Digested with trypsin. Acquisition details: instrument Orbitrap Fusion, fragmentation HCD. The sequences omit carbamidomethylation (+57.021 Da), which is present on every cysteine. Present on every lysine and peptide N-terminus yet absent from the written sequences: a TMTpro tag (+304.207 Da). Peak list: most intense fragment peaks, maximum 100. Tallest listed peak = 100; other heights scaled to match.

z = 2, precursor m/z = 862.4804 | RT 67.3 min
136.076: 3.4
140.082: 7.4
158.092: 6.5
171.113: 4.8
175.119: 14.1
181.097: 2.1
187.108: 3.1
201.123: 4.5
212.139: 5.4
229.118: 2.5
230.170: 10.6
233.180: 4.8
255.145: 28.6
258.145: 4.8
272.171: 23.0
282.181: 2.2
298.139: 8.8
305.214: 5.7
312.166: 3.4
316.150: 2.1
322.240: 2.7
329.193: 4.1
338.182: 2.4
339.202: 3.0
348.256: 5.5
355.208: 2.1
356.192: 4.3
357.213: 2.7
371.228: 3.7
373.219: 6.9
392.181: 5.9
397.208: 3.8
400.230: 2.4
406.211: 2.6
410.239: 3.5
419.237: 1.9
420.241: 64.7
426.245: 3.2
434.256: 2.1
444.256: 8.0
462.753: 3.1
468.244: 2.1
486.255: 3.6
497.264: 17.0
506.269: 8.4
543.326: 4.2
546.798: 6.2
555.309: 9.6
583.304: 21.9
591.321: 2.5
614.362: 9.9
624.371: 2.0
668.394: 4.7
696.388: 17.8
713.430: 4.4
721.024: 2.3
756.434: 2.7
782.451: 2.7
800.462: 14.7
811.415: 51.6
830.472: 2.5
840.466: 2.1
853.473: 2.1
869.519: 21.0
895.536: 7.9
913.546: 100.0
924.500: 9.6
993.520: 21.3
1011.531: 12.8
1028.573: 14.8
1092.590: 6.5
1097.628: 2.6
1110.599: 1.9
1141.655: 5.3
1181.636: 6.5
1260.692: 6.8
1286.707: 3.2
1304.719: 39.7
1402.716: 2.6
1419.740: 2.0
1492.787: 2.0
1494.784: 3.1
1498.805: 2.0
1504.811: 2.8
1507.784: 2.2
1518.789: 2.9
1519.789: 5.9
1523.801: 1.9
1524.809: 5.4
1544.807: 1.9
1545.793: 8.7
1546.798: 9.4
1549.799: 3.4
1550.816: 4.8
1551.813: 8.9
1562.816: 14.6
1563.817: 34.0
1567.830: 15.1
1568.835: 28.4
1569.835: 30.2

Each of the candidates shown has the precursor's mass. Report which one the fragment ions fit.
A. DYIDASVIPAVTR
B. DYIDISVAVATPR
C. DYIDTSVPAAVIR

B
Ion matches (b and y): 11 for A, 20 for B and 9 for C.

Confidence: 99%
Annotated peaks: y1+ (175.119), y2+ (272.171), y3+ (373.219), y4+ (444.256), y5+ (543.326), y6+ (614.362), y7+ (713.430), y8+ (800.462), y9+ (913.546), y10+ (1028.573), y11+ (1141.655), y12+ (1304.719), b1+ (420.241), b2+ (583.304), b3+ (696.388), b4+ (811.415), b5+ (924.500), b6+ (1011.531), b7+ (1110.599), b8+ (1181.636), y1-NH3+ (158.092), y2-NH3+ (255.145), y3-H2O+ (355.208), y3-NH3+ (356.192), y4-H2O+ (426.245), y8-H2O+ (782.451), y9-H2O+ (895.536), y12-H2O+ (1286.707), b6-H2O+ (993.520), b7-H2O+ (1092.590), a2+ (555.309), a3+ (668.394), p-H2O++ (853.473), VA internal (171.113), SV internal (187.108), IS internal (201.123), ID internal (229.118), SVA internal (258.145), DIS-H2O internal (298.139), DIS internal (316.150), SVAV internal (357.213), ISVA internal (371.228), YID internal (392.181), imm Y (136.076), whole tag (305.214)